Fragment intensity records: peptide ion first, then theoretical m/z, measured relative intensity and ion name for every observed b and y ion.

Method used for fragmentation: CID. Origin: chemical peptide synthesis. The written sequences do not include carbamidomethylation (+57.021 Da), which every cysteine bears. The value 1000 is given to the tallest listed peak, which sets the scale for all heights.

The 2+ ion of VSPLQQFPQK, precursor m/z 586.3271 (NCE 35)
493.277,1000 [y8^2+] 985.547,59 [y8] 519.293,55 [y4] 372.224,54 [y3]
536.793,53 [y9^2+] 800.430,49 [b7] 775.410,45 [y6] 653.362,37 [b6]
647.351,28 [y5] 525.303,18 [b5] 1025.542,17 [b9] 397.245,15 [b4]
888.494,10 [y7] 187.108,8 [b2] 897.483,3 [b8] 388.208,2 [y6^2+]
284.160,2 [b3] 1072.579,2 [y9] 324.179,1 [y5^2+] 444.751,1 [y7^2+]
275.171,1 [y2]

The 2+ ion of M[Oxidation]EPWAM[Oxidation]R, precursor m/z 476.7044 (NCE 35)
676.324,1000 [y5] 338.665,275 [y5^2+] 277.085,233 [b2] 393.191,64 [y3]
579.271,36 [y4] 322.154,23 [y2] 560.217,19 [b4] 778.290,14 [b6]
631.254,14 [b5] 805.366,14 [y6] 175.119,14 [y1] 403.187,12 [y6^2+]
374.138,11 [b3] 290.139,3 [y4^2+]

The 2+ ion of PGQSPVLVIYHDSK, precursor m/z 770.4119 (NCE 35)
1170.652,1000 [y10] 649.294,515 [y5] 1257.684,415 [y11] 1306.679,409 [b12]
861.446,395 [y7] 974.531,359 [y8] 891.530,295 [b9] 370.172,280 [b4]
486.231,277 [y4] 679.377,226 [b7] 653.843,215 [b12^2+] 1054.593,210 [b10]
1191.652,201 [b11] 697.359,188 [b13^2+] 721.886,187 [y13^2+] 693.375,166 [y12^2+]
283.140,162 [b3] 585.830,154 [y10^2+] 778.446,125 [b8] 566.293,119 [b6]
1073.599,90 [y9] 1442.764,81 [y13] 629.346,75 [y11^2+] 596.330,71 [b11^2+]
234.145,67 [y2] 431.227,64 [y7^2+] 1393.711,62 [b13] 349.172,55 [y3]
467.225,47 [b5] 537.303,32 [y9^2+] 1385.742,11 [y12]

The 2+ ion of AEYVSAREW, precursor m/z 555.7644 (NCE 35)
648.310,1000 [y5] 910.442,424 [y7] 463.219,363 [b4] 747.378,348 [y6]
364.150,344 [b3] 455.725,265 [y7^2+] 906.432,237 [b8] 561.278,194 [y4]
777.389,173 [b7] 490.241,156 [y3] 201.087,143 [b2] 205.097,66 [y1]
621.288,59 [b6] 334.140,43 [y2] 453.719,28 [b8^2+] 520.246,20 [y8^2+]
374.193,13 [y6^2+] 389.198,4 [b7^2+] 281.143,2 [y4^2+] 1039.484,1 [y8]
550.251,1 [b5]

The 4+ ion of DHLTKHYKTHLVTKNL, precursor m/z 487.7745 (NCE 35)
458.914,1000 [b11^3+] 451.926,709 [y11^3+] 566.002,507 [y14^3+] 475.287,500 [y4]
574.356,394 [y5] 568.318,215 [b14^3+] 253.093,204 [b2] 467.225,176 [b4]
528.307,176 [y13^3+] 608.856,175 [y10^2+] 631.325,169 [b10^2+] 562.796,152 [b9^2+]
448.225,147 [b7^2+] 677.385,137 [y11^2+] 421.219,132 [b10^3+] 595.320,113 [b5]
366.177,111 [b3] 606.332,84 [b15^3+] 611.688,63 [y15^3+] 687.440,63 [y6]
687.867,63 [b11^2+] 737.402,57 [b12^2+] 527.324,51 [y9^2+] 463.277,50 [y8^2+]
412.753,46 [y7^2+] 344.224,46 [y6^2+] 406.240,43 [y10^3+] 374.240,41 [y3]
525.619,40 [b13^3+] 494.624,38 [y12^3+] 246.145,31 [y2] 375.533,20 [b9^3+]
491.937,18 [b12^3+] 512.272,16 [b8^2+] 791.957,15 [y13^2+] 244.798,13 [b6^3+]
298.164,13 [b5^2+] 287.682,12 [y5^2+] 741.433,10 [y12^2+] 851.973,10 [b14^2+]
732.379,10 [b6] 199.111,8 [b5^3+] 824.499,5 [y7] 299.152,4 [b7^3+]
234.116,4 [b4^2+] 309.187,3 [y8^3+] 895.442,3 [b7] 925.547,3 [y8]
1023.537,2 [b8] 238.147,2 [y4^2+] 908.995,2 [b15^2+] 1053.641,1 [y9]
917.028,1 [y15^2+]

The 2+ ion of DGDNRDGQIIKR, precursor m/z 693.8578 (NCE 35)
636.344,1000 [y11^2+] 550.320,917 [y9^2+] 714.462,169 [y6] 1212.597,143 [b11]
673.254,128 [b6] 558.227,50 [b5] 829.489,44 [y7] 607.834,25 [y10^2+]
1084.502,20 [b10] 971.418,16 [b9] 657.441,14 [y5] 606.802,13 [b11^2+]
493.299,13 [y8^2+] 529.382,11 [y4] 416.298,10 [y3] 303.214,8 [y2]
858.334,7 [b8] 730.275,5 [b7] 486.212,5 [b9^2+] 429.670,4 [b8^2+]
402.126,3 [b4] 288.083,3 [b3] 1099.633,2 [y9] 1214.660,2 [y10]
415.248,1 [y7^2+] 985.590,1 [y8] 337.130,1 [b6^2+]

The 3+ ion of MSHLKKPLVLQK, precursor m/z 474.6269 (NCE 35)
645.916,1000 [y11^2+] 349.234,858 [y6^2+] 602.400,728 [y10^2+] 697.461,712 [y6]
533.871,451 [y9^2+] 638.384,400 [b11^2+] 363.210,393 [b6^2+] 487.324,361 [y4]
725.413,275 [b6] 413.281,273 [y7^2+] 356.139,242 [b3] 600.408,216 [y5]
597.318,189 [b5] 574.355,151 [b10^2+] 388.255,148 [y3] 517.813,126 [b9^2+]
469.223,109 [b4] 219.080,86 [b2] 825.556,76 [y7] 411.736,54 [b7^2+]
147.113,53 [y1] 275.171,37 [y2] 953.651,26 [y8] 935.549,21 [b8]
477.329,16 [y8^2+] 1034.618,14 [b9] 1066.735,13 [y9] 235.115,11 [b4^2+]
1147.702,7 [b10] 244.166,7 [y4^2+] 299.163,4 [b5^2+] 178.573,3 [b3^2+]
138.089,3 [y2^2+]

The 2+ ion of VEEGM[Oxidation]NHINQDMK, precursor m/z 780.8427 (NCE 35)
666.787,1000 [y11^2+] 1283.532,932 [b11] 635.282,629 [y5] 278.153,436 [y2]
926.404,427 [b8] 602.266,422 [y10^2+] 731.308,275 [y12^2+] 999.468,222 [y8]
1040.447,221 [b9] 813.320,212 [b7] 885.425,172 [y7] 1168.505,165 [b10]
1414.573,164 [b12] 393.180,109 [y3] 521.239,106 [y4] 707.790,92 [b12^2+]
1203.525,85 [y10] 642.270,78 [b11^2+] 1332.567,55 [y11] 358.161,51 [b3]
562.218,38 [b5] 676.261,36 [b6] 573.755,33 [y9^2+] 520.727,32 [b9^2+]
1146.503,26 [y9] 415.182,12 [b4] 500.237,10 [y8^2+] 229.118,9 [b2]
443.216,7 [y7^2+] 407.163,5 [b7^2+] 584.756,3 [b10^2+]

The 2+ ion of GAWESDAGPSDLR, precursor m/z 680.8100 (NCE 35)
644.336,1000 [y6] 917.432,591 [y9] 587.315,520 [y5] 717.284,445 [b7]
616.781,439 [y11^2+] 715.373,377 [y7] 774.305,306 [b8] 830.400,259 [y8]
652.299,236 [y12^2+] 1046.475,216 [y10] 646.247,177 [b6] 444.188,159 [b4]
288.203,132 [y2] 1073.417,120 [b11] 531.220,93 [b5] 315.145,84 [b3]
403.230,79 [y3] 1186.501,58 [b12] 958.390,41 [b10] 490.262,18 [y4]
871.358,11 [b9] 1232.554,11 [y11] 523.741,10 [y10^2+] 459.220,8 [y9^2+]
358.190,6 [y7^2+] 1303.591,1 [y12]

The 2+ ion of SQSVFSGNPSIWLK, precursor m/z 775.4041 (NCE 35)
1148.610,1000 [y10] 743.445,577 [y6] 1001.541,541 [y9] 914.509,444 [y8]
446.276,395 [y3] 1334.710,299 [y12] 1104.532,238 [b11] 857.488,132 [y7]
1247.678,128 [y11] 1290.611,116 [b12] 807.363,116 [b8] 1403.695,111 [b13]
667.859,74 [y12^2+] 559.360,71 [y4] 636.299,67 [b6] 402.198,64 [b4]
549.267,57 [b5] 260.197,53 [y2] 693.320,38 [b7] 303.130,37 [b3]
646.392,27 [y5] 991.448,25 [b10] 574.809,19 [y10^2+] 731.888,17 [y13^2+]
904.416,12 [b9] 429.248,5 [y7^2+] 501.274,2 [y9^2+]

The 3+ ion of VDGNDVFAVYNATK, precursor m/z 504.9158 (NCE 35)
596.304,1000 [y5] 600.262,935 [b6] 818.368,822 [b8] 457.243,630 [y8^2+]
695.372,528 [y6] 766.409,457 [y7] 747.331,449 [b7] 383.708,331 [y7^2+]
649.822,281 [y12^2+] 215.103,232 [b2] 913.478,230 [y8] 433.241,210 [y4]
348.190,176 [y6^2+] 917.436,161 [b9] 707.336,146 [y13^2+] 298.656,76 [y5^2+]
386.167,56 [b4] 319.198,52 [y3] 501.194,46 [b5] 272.124,28 [b3]
248.160,20 [y2] 564.290,14 [y10^2+] 147.113,11 [y1] 1080.500,8 [b10]
217.124,6 [y4^2+] 1012.546,5 [y9] 160.102,2 [y3^2+] 1194.543,1 [b11]

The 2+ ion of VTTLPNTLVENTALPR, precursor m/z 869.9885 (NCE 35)
1324.722,1000 [y12] 662.865,304 [y12^2+] 899.495,254 [y8] 800.426,222 [y7]
1467.805,165 [b14] 272.172,138 [y2] 719.407,123 [y13^2+] 1012.579,110 [y9]
385.256,101 [y3] 671.383,86 [y6] 1354.721,64 [b13] 1113.626,56 [y10]
415.255,55 [b4] 769.930,46 [y14^2+] 840.483,46 [b8] 557.317,43 [y10^2+]
557.341,43 [y5] 1227.669,35 [y11] 939.551,35 [b9] 456.293,34 [y4]
820.454,21 [y15^2+] 1437.806,19 [y13] 1068.594,18 [b10] 727.398,18 [b7]
1283.684,17 [b12] 1182.636,16 [b11] 1538.854,13 [y14] 626.351,12 [b6]
302.171,11 [b3] 1564.858,5 [b15] 512.308,2 [b5] 614.338,1 [y11^2+]
1639.901,1 [y15] 450.251,1 [y8^2+] 506.793,1 [y9^2+]

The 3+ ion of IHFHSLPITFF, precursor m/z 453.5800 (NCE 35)
597.327,1000 [b10^2+] 166.086,132 [y1] 523.793,108 [b9^2+] 313.155,53 [y2]
473.269,19 [b8^2+] 735.394,7 [b6] 414.202,6 [y3] 368.200,6 [b6^2+]
624.339,2 [y5] 416.727,1 [b7^2+] 1046.578,1 [b9] 535.278,1 [b4]
945.531,1 [b8] 737.423,1 [y6] 554.795,1 [y9^2+] 251.150,1 [b2]
622.310,1 [b5] 623.324,1 [y10^2+] 268.142,1 [b4^2+] 527.286,1 [y4]
199.613,1 [b3^2+]